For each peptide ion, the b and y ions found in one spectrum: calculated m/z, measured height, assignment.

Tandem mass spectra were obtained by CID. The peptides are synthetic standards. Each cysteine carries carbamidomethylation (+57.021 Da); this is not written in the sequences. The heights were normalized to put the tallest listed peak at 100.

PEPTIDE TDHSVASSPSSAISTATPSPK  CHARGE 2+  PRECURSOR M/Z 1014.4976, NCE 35
354.141;10 [b3]
441.173;10 [b4]
486.772;10 [y10++]
529.298;10 [y5]
530.288;10 [y11++]
540.241;14 [b5]
573.804;10 [y12++]
600.335;5 [y6]
611.278;24 [b6]
622.330;10 [y13++]
664.310;5 [b14++]
698.310;24 [b7]
701.383;14 [y7]
714.834;10 [b15++]
750.352;10 [b16++]
785.342;24 [b8]
788.415;24 [y8]
794.415;10 [y17++]
800.876;33 [b17++]
837.931;10 [y18++]
849.402;33 [b18++]
882.395;33 [b9]
892.919;24 [b19++]
901.499;24 [y9]
906.460;52 [y19++]
941.445;24 [b20++]
963.974;14 [y20++]
969.427;10 [b10]
972.536;29 [y10]
1059.568;19 [y11]
1127.496;10 [b12]
1146.600;14 [y12]
1240.580;19 [b13]
1243.653;100 [y13]
1327.612;10 [b14]
1330.685;48 [y14]
1417.717;71 [y15]
1428.660;5 [b15]
1488.754;52 [y16]
1499.697;10 [b16]
1587.822;10 [y17]
1674.854;19 [y18]

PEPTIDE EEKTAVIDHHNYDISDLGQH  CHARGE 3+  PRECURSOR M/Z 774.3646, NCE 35
284.135;1 [y2]
285.138;1 [y5++]
341.157;5 [y3]
454.241;42 [y4]
559.272;2 [b5]
569.268;4 [y5]
580.788;2 [b10++]
581.262;3 [y10++]
637.810;5 [b11++]
649.792;23 [y11++]
656.300;12 [y6]
658.341;3 [b6]
718.321;100 [y12++]
719.341;18 [b12++]
832.377;22 [y14++]
833.397;11 [b14++]
876.913;2 [b15++]
881.911;18 [y15++]
884.411;11 [y8]
886.452;14 [b8]
917.429;28 [y16++]
934.427;33 [b16++]
967.953;33 [y17++]
990.969;3 [b17++]
1019.479;8 [b18++]
1023.511;4 [b9]
1032.001;8 [y18++]
1047.474;12 [y9]
1083.509;30 [b19++]
1160.569;1 [b10]
1161.517;13 [y10]
1298.576;2 [y11]

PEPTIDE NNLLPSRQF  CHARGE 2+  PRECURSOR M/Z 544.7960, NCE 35
229.093;9 [b2]
342.177;36 [b3]
455.261;39 [b4]
462.257;6 [b8++]
487.775;1 [y8++]
634.331;100 [y5]
747.415;23 [y6]
795.447;3 [b7]
860.499;6 [y7]
923.506;1 [b8]

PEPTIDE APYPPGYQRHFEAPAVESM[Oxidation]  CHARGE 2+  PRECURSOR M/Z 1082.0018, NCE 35
649.286;13 [y6]
720.323;6 [y7]
746.351;1 [b7]
757.862;3 [b13++]
790.862;7 [y13++]
806.389;2 [b14++]
819.372;1 [y14++]
841.907;10 [b15++]
849.366;1 [y8]
867.899;2 [y15++]
891.442;22 [b16++]
916.425;100 [y16++]
955.963;26 [b17++]
996.434;2 [y9]
997.957;25 [y17++]
999.479;7 [b18++]
1030.510;2 [b9]
1046.483;2 [y18++]
1133.493;1 [y10]
1167.569;4 [b10]
1289.594;2 [y11]
1314.638;5 [b11]
1443.680;13 [b12]
1514.718;21 [b13]
1682.807;2 [b15]
1734.790;4 [y15]
1831.843;1 [y16]

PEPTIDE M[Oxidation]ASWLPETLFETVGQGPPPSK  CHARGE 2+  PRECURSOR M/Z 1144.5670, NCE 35
428.250;3 [y4]
492.191;3 [b4]
525.303;9 [y5]
582.325;21 [y6]
605.275;16 [b5]
710.383;3 [y7]
767.405;24 [y8]
831.371;2 [b7]
842.433;8 [y16++]
866.473;7 [y9]
898.975;6 [y17++]
932.418;5 [b8]
967.521;12 [y10]
992.015;5 [y18++]
1035.531;3 [y19++]
1045.502;7 [b9]
1096.563;14 [y11]
1192.571;4 [b10]
1243.632;23 [y12]
1321.613;6 [b11]
1356.716;7 [y13]
1422.661;3 [b12]
1457.763;6 [y14]
1521.729;6 [b13]
1578.751;3 [b14]
1586.806;2 [y15]
1683.859;100 [y16]
1706.809;14 [b15]
1763.831;6 [b16]
1796.943;9 [y17]
1860.884;1 [b17]

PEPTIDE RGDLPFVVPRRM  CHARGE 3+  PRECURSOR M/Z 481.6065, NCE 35
270.150;10 [b5++]
329.157;30 [b3]
393.219;3 [b7++]
442.241;23 [b4]
462.261;10 [y3]
501.289;10 [y8++]
557.831;100 [y9++]
559.313;10 [y4]
569.330;3 [b10++]
615.345;7 [y10++]
643.856;13 [y11++]
647.381;7 [b11++]
658.382;3 [y5]
686.362;37 [b6]
757.450;3 [y6]
785.430;27 [b7]
884.499;3 [b8]

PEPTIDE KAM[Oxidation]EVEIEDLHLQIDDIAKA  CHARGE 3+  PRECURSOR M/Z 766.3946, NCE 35
218.150;1 [y2]
289.187;3 [y3]
402.271;8 [y4]
517.298;8 [y5]
562.309;12 [y10++]
575.286;5 [b5]
618.851;30 [y11++]
632.325;5 [y6]
656.316;18 [b11++]
676.364;6 [y12++]
704.328;7 [b6]
712.858;13 [b12++]
740.886;2 [y13++]
745.409;58 [y7]
776.887;10 [b13++]
797.428;5 [y14++]
817.412;5 [b7]
833.429;10 [b14++]
861.949;7 [y15++]
873.468;15 [y8]
890.943;20 [b15++]
911.483;5 [y16++]
946.455;5 [b8]
948.456;68 [b16++]
976.005;6 [y17++]
986.552;27 [y9]
1004.998;39 [b17++]
1040.517;100 [b18++]
1049.522;6 [y18++]
1061.482;36 [b9]
1085.041;19 [y19++]
1123.611;6 [y10]
1174.566;13 [b10]
1311.625;2 [b11]
1424.709;2 [b12]

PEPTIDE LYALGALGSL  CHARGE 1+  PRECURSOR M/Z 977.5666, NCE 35
348.192;1 [b3]
389.239;2 [y4]
460.277;4 [y5]
461.276;2 [b4]
517.298;13 [y6]
518.297;6 [b5]
589.334;63 [b6]
630.382;28 [y7]
701.419;29 [y8]
702.419;100 [b7]
759.440;49 [b8]
846.472;69 [b9]
864.483;3 [y9]